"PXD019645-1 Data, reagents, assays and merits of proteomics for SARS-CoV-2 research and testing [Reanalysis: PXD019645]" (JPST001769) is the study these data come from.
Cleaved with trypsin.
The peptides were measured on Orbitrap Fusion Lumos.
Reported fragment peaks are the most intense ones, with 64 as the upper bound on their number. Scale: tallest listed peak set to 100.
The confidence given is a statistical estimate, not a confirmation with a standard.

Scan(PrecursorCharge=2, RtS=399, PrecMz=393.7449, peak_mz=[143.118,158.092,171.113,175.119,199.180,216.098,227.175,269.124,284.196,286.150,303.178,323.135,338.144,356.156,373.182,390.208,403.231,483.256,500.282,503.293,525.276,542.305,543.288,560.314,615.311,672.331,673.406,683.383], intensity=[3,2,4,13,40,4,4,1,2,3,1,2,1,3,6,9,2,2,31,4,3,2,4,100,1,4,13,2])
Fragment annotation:
ion	m/z
y1 +R	175.119
y2 +Q	303.178
y3 +S	390.208
y4 +I	503.293
y5 +G	560.314
b2 +LI	227.175
b3 +G	284.196
y1-NH3	158.092
y2-NH3	286.150
y3-NH3	373.182
y5-H2O	542.305
y5-NH3	543.288
a2	199.180
internal-IG-CO	143.118
internal-IG	171.113
internal-SQ	216.098
Plausible peptides: {"LIGISQR": "secure, 99%"}
Monoisotopic mass: 785.4759 Da; Mass error: -0.9 ppm; Intensity explained: 75%; Cleavages seen: 5 of 6; Observed mass: 785.475 Da; Order not fixed by the main ion series: none